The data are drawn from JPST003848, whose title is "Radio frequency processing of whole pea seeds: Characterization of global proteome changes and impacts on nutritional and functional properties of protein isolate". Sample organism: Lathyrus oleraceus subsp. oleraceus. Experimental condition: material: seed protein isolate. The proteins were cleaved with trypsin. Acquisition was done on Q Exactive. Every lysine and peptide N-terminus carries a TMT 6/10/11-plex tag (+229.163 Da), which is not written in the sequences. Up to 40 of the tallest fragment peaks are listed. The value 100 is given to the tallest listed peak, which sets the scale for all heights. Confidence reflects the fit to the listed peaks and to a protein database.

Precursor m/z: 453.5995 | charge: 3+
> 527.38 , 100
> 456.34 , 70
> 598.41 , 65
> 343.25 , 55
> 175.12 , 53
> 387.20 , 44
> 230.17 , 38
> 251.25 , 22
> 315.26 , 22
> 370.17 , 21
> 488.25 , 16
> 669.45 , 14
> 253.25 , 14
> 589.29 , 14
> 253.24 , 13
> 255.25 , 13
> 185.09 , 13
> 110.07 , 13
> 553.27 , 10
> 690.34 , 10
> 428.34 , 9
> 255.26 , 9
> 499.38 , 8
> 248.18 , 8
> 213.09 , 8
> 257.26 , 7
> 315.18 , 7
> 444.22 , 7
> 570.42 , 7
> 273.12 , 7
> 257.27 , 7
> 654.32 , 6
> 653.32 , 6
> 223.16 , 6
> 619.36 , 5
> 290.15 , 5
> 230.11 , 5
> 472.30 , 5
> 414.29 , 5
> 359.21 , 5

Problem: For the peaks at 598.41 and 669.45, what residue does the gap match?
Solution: The spacing of 71.04 matches alanine (A), whose residue mass is 71.04.

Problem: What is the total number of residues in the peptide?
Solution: The peptide has 11 residues.

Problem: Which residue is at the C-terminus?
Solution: Residue: arginine (R).

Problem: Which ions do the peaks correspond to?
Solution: y(1) at 175.12, y(2) at 290.15, y(3) at 387.20, y(4) at 488.25, y(5) at 589.29, y(6) at 690.34, b(1) at 343.25, b(2) at 456.34, b(3) at 527.38, b(4) at 598.41, b(5) at 669.45, y(2)-NH3 at 273.12, y(3)-NH3 at 370.17, a(1) at 315.26, a(2) at 428.34, a(3) at 499.38, a(4) at 570.42, internal-PD-CO at 185.09, internal-PD at 213.09, cleaved tag at 230.17

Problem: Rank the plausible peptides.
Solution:
* LLAAATTTPDR - confident, 99%

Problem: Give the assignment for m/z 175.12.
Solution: The signal at m/z 175.12 corresponds to y(1), namely the last residue (R), charge 1+.